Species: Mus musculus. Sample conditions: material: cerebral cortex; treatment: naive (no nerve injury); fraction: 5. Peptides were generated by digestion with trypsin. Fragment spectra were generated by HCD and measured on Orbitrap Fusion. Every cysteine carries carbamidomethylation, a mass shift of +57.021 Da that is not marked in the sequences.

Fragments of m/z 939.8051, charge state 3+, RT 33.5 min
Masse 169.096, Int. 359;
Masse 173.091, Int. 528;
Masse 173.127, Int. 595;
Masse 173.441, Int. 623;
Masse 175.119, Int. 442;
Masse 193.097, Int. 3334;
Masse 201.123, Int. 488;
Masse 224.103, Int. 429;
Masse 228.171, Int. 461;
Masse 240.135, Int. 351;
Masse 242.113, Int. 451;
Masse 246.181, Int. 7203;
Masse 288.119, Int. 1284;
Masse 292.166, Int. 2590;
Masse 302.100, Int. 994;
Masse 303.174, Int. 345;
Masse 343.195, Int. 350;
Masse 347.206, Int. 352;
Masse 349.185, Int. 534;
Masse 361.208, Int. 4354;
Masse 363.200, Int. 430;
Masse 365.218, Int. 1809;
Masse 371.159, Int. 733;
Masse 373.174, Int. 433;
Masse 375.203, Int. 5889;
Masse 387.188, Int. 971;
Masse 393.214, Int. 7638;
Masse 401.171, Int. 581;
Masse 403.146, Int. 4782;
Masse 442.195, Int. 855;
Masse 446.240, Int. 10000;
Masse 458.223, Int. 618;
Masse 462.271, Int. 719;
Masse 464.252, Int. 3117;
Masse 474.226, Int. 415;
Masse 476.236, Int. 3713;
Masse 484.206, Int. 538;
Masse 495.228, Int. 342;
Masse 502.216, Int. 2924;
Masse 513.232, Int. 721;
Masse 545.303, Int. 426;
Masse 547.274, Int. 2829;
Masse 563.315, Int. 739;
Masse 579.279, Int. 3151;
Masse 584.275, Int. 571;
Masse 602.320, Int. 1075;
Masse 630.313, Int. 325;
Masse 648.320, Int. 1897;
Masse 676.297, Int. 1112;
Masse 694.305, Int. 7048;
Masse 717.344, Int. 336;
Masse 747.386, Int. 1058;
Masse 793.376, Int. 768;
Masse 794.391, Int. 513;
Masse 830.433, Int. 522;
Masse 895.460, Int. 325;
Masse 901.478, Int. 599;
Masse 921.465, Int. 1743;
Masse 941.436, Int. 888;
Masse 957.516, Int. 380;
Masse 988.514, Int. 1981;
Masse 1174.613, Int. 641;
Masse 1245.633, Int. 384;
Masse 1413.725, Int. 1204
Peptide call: (ac)-AQEAAAEEPPPAVTPAASVSALDLGEQR (confidence 40%)
Measured neutral mass: 2816.393 Da
Peak identities: 175.12 [y1], 224.10 [b2-H2O], 242.11 [b2], 303.17 [y2], 371.16 [b3], 442.20 [b4], 495.23 [b5-H2O], 513.23 [b5], 584.28 [b6], 602.32 [y5], 717.34 [y6], 830.43 [y7], 901.48 [y8], 988.51 [y9], 1174.61 [y11], 1245.63 [y12], 1413.73 [y14]